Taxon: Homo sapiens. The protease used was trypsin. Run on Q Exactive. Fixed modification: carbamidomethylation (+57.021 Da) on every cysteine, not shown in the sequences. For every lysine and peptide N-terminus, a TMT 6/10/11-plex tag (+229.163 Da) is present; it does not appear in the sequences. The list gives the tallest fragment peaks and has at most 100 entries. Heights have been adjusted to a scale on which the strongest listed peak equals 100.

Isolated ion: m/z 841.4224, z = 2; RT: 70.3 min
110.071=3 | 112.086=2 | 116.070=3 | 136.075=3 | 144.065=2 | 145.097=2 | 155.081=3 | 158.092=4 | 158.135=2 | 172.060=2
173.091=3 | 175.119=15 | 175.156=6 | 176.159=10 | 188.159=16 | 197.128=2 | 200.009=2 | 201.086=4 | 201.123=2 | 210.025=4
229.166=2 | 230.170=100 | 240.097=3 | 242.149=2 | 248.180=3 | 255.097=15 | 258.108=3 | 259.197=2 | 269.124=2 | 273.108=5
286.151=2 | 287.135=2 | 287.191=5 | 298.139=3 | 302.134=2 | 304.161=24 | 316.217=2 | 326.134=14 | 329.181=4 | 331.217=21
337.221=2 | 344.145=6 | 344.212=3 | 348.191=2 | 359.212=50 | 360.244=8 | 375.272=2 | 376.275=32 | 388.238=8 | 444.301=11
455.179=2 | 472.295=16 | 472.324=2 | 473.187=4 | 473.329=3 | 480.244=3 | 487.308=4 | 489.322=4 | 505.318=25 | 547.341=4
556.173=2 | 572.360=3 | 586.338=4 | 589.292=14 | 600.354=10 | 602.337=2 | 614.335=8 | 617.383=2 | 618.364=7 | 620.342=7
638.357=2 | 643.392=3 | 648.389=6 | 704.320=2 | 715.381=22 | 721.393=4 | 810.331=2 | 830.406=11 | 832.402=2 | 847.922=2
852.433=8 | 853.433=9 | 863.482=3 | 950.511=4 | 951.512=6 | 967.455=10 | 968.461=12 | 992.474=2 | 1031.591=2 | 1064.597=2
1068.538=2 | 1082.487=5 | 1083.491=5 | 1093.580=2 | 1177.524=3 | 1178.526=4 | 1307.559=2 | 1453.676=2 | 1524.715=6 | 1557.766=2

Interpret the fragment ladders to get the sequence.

Precursor record: m/z 841.4224 | charge 2+ | neutral mass 1680.830 Da.

y-ion series, C-terminus onward, starting at 19.018 (water plus a proton):
y1 376.275: +357.257 = K(+229.16)
y2 505.318: +129.043 = E
y3 620.342: +115.024 = D
y4 721.393: +101.051 = T
y5 852.433: +131.040 = M
y6 967.455: +115.022 = D
y7 1082.487: +115.032 = a mass that would fit D
Whole peptide (MH+) minus the last y ion: 599.35 = a gap (residues unknown)

b series read N-terminus first; origin at a proton (1.007):
b1 359.212: +358.205 = E with the terminal +229.16
b2 472.295: +113.083 = L/I
b3 600.354: +128.059 = Q
b4 715.381: +115.027 = a mass that would fit D
b5 830.406: +115.025 = D
b ion 1177.524: +347.118 = a gap (residues unknown)
The last b ion falls 486.30 short of MH+ minus water, which corresponds to maybe E + K(+229.16); order not shown

Reading, N- to C-terminus: ELQ[115.027 Da]DMTDEK (unresolved stretches are given as masses). L is written for L/I.

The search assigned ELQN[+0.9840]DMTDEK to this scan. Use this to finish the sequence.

115.027 Da is N[+0.9840], whose residues add up to 115.027.
Its calculated mass is 1680.828 Da, and the precursor gives 1680.830.

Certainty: 0.99
Peak annotations: tag ion = 230.170; a1 = 331.217; b1 = 359.212; y1 = 376.275; a2 = 444.301; b2 = 472.295; y2-H2O = 487.308; y2 = 505.318; a3 = 572.360; b3 = 600.354; y3-H2O = 602.337; y3 = 620.342; b4 = 715.381; y4 = 721.393; b5 = 830.406; y5 = 852.433; y6 = 967.455; y6 M+1 = 968.461; y7 = 1082.487; y7 M+1 = 1083.491; b8 = 1177.524; b8 M+1 = 1178.526